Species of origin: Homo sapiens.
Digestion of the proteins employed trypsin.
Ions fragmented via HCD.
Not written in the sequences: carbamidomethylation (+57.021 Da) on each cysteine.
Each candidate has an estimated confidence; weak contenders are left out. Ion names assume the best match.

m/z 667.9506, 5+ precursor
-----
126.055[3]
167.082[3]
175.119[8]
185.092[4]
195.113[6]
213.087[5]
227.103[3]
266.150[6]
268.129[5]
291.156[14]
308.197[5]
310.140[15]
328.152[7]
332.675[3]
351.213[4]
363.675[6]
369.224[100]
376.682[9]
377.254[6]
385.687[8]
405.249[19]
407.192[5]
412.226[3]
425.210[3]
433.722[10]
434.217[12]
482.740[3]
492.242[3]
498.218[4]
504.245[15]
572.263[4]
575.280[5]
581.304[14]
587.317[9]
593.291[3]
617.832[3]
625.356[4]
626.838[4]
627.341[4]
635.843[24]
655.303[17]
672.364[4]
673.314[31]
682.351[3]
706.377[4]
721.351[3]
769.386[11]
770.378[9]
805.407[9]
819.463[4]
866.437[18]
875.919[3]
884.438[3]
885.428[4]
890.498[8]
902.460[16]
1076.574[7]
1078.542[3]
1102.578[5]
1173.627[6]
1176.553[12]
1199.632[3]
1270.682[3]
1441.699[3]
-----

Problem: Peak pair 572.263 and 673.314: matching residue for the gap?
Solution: Between the peaks lies a gap of 101.051, matching threonine (T), for which the residue mass is 101.048.

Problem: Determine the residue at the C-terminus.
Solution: That is arginine (R).

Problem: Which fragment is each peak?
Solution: {"y1+ +R": 175.119, "y3+ +PP": 369.224, "y5+ +PD": 581.304, "y5++": 291.156, "y6+ +T": 682.351, "y7+ +S": 769.386, "y8+ +P": 866.437, "y8++": 433.722, "y10+ +PL": 1076.574, "y11+ +P": 1173.627, "y11++": 587.317, "y12+ +P": 1270.682, "y12++": 635.843, "b5+": 572.263, "b6+ +T": 673.314, "b7++ +P": 385.687, "b8++ +P": 434.217, "b9++ +P": 482.740, "b11+ +PD": 1176.553, "b14+ +PPA": 1441.699, "b14++": 721.351, "y3-H2O+": 351.213, "y6-H2O++": 332.675, "y12-H2O++": 626.838, "b4-H2O+": 425.210, "b6-H2O+": 655.303, "b7-H2O++": 376.682, "b17-H2O++": 875.919, "internal PS-H2O": 167.082, "internal PS": 185.092, "internal PP": 195.113, "internal PD": 213.087, "internal PE": 227.103, "internal PPA": 266.150, "internal PPL": 308.197, "internal PPD": 310.140, "internal ETP": 328.152, "internal PPPL": 405.249, "internal PPPD": 407.192, "internal PPAPE": 492.242, "internal PSTPD": 498.218, "internal PPPPD": 504.245, "internal PPDPPA": 575.280, "internal PPAPET": 593.291, "internal PETLLA": 625.356, "y12-H2O++ 13C": 627.341}

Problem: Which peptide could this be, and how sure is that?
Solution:
#1 KQDAETPPPPDPPAPETLLAPPPLPSTPDPPR (high, 99%)

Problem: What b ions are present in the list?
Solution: b5, b6, b7, b8, b9, b11 and b14.

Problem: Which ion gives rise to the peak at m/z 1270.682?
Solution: The peak at m/z 1270.682 belongs to y12+, i.e. the last 12 residues (PPPLPSTPDPPR), charge 1+.

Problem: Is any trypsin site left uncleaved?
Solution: 1 found, after K1.

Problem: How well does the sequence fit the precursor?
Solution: The calculated value is m/z 667.9490, and the resulting error is +2.4 ppm.